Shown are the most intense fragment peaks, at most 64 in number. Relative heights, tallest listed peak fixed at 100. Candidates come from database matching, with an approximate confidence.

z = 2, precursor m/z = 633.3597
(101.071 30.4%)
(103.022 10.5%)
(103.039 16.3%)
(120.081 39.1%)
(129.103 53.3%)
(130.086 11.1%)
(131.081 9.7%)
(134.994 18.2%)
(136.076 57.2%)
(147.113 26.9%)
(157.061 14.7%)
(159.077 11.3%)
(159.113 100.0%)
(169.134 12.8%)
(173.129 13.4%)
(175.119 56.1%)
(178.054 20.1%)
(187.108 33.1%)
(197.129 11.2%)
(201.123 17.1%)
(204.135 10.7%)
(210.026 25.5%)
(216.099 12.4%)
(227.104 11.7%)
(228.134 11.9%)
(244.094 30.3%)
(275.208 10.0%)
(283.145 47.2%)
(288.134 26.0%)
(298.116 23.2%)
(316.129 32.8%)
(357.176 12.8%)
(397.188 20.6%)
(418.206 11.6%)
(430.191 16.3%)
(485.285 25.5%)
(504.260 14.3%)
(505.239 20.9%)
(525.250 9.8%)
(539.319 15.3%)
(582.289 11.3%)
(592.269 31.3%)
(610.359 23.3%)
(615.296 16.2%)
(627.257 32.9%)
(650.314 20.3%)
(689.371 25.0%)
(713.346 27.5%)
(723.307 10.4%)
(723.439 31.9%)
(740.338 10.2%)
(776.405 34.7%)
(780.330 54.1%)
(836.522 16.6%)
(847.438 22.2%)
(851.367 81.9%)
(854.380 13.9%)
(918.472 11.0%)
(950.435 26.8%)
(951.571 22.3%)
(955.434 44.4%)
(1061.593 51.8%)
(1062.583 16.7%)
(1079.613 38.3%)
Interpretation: SVQDILATYKK (high)
Formula: C57H96N14O18
Mass error: +1.7 ppm
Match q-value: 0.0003
Protein: Protein transport protein SEC24 (SEC24, P40482)
Residues: 678-688
Taxon: Saccharomyces cerevisiae
Residues whose order the peaks leave open: S1-V2, Q3-D4, T8-Y9
Matched peaks:
imm Q 101.071
y(1)-H2O+ 129.103
y(1)-NH3+ 130.086
imm Y 136.076
y(1)+ 147.113
a(2)+ 159.113
b(2)+ 187.108
y(2)+ 275.208
int(QDI) 357.176
b(4)+ 430.191
y(4)+ 539.319
y(5)+ 610.359
y(6)+ 723.439
y(7)+ 836.522
y(9)-H2O+ 1061.593
y(9)-NH3+ 1062.583
y(9)+ 1079.613

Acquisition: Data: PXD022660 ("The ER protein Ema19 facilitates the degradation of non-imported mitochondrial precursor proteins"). Organisms in this study: Chlamydomonas reinhardtii and Saccharomyces cerevisiae. Recorded for this sample: material: cell lysate; medium: full medium with 2% glucose; extract: GFP-Trap co-immunoprecipitation, on-bead tryptic digest. Digestion enzyme: trypsin. Mass spectrometer: Q Exactive HF. Peaks come from MaxQuant's processed lists, in which most multiply charged fragments are given as 1+.